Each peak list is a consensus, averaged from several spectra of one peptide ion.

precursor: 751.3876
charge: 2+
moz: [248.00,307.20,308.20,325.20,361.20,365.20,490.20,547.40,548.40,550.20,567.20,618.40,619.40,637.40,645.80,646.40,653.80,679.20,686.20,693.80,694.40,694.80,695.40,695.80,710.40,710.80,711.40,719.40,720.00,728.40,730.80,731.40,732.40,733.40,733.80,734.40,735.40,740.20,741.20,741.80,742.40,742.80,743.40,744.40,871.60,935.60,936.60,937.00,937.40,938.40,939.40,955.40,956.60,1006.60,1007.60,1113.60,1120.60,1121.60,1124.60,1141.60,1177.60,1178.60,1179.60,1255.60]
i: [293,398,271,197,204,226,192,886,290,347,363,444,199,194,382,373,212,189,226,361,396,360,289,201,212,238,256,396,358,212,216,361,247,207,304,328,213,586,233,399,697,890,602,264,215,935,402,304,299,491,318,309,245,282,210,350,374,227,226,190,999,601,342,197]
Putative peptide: NPLGNAGM(ox)LAGEITK
Posterior probability: 99%
Elemental formula: C63H108N18O22S
Calculated monoisotopic mass: 1500.7606 Da
Backbone bonds with an ion: 12 of 14
Annotation: 248.00: y2, 307.20: b3-H2O, 325.20: b3, 361.20: y3, 365.20: b4-NH3, 490.20: y4, 547.40: y5, 548.40: y5 iso1, 550.20: b6-NH3, 567.20: b6, 618.40: y6, 619.40: y6 iso1, 645.80: y13++, 694.40: y14++, 731.40: y7, 742.80: precursor-H2O++, 935.60: y9, 936.60: y9 iso1, 955.40: b10, 1006.60: y10, 1007.60: y10 iso1, 1120.60: y11, 1121.60: y11 iso1, 1124.60: b12-NH3, 1141.60: b12, 1177.60: y12, 1178.60: y12 iso1

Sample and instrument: Sample source (organism): Danio rerio. The data were collected using CID fragmentation. Fragment m/z values are accurate only to about 0.5.